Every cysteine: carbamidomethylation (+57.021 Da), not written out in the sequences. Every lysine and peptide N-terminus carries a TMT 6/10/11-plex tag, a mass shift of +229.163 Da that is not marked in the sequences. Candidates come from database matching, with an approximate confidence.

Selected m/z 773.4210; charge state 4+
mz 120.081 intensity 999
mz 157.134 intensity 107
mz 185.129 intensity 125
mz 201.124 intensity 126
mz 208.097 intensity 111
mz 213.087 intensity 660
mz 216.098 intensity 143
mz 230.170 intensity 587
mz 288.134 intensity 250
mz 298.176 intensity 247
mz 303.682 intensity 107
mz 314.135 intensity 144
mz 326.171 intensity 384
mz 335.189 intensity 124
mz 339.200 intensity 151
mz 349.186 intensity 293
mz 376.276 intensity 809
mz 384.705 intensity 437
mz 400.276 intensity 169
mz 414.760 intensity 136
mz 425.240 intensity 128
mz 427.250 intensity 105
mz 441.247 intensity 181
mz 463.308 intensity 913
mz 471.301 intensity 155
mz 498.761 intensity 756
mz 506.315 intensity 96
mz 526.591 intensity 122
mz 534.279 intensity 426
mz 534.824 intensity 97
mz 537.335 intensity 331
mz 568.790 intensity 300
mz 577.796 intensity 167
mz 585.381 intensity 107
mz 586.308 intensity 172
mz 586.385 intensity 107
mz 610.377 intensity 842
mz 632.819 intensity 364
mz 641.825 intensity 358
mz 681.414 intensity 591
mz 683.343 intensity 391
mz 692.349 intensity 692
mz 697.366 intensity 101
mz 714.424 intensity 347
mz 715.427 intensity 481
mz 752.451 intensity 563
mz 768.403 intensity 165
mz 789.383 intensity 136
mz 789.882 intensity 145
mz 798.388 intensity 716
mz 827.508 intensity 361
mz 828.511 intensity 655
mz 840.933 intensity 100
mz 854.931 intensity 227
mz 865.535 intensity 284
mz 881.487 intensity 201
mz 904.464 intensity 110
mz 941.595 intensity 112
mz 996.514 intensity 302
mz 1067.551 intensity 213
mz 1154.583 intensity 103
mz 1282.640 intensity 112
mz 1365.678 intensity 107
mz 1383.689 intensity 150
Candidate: GIHCAIDASQTPDIVFASILAAFSK - near certain, 99%
Modified residues: only the fixed ones | Elemental formula: C134[13C]8H226N32[15N]2O40S | Mass error: -2.5 ppm | Intensity explained: 78% | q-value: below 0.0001 | Protein match: Adenylate kinase 2, mitochondrial (Ak2, Q9WTP6) | Observed mass: 3089.655 Da | Stretches of unproven order: G1-I2, P12-D13, F16-I19
Peak labels:
* 376.276 = y1
* 463.308 = y2
* 610.377 = y3
* 681.414 = y4
* 752.451 = y5
* 865.535 = y6
* 400.276 = b2
* 537.335 = b3
* 697.366 = b4
* 349.186 = b4++
* 768.403 = b5
* 384.705 = b5++
* 881.487 = b6
* 441.247 = b6++
* 996.514 = b7
* 498.761 = b7++
* 1067.551 = b8
* 534.279 = b8++
* 1154.583 = b9
* 577.796 = b9++
* 1282.640 = b10
* 641.825 = b10++
* 1383.689 = b11
* 692.349 = b11++
* 798.388 = b13++
* 854.931 = b14++
* 904.464 = b15++
* 568.790 = b9-H2O++
* 632.819 = b10-H2O++
* 1365.678 = b11-H2O
* 683.343 = b11-H2O++
* 789.383 = b13-H2O++
* 789.882 = b13-NH3++
* 157.134 = internal-AI-CO
* 185.129 = internal-AI
* 201.124 = internal-SI
* 213.087 = internal-PD
* 216.098 = internal-SQ
* 314.135 = internal-TPD
* 326.171 = internal-PDI
* 425.240 = internal-PDIV
* 120.081 = imm. F
* 230.170 = cleaved tag

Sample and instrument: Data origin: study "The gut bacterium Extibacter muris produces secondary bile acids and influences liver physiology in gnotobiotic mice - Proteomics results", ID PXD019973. organism=Mus musculus. Sample details: material: liver. Cleavage enzyme: trypsin. MS used: Q Exactive HF.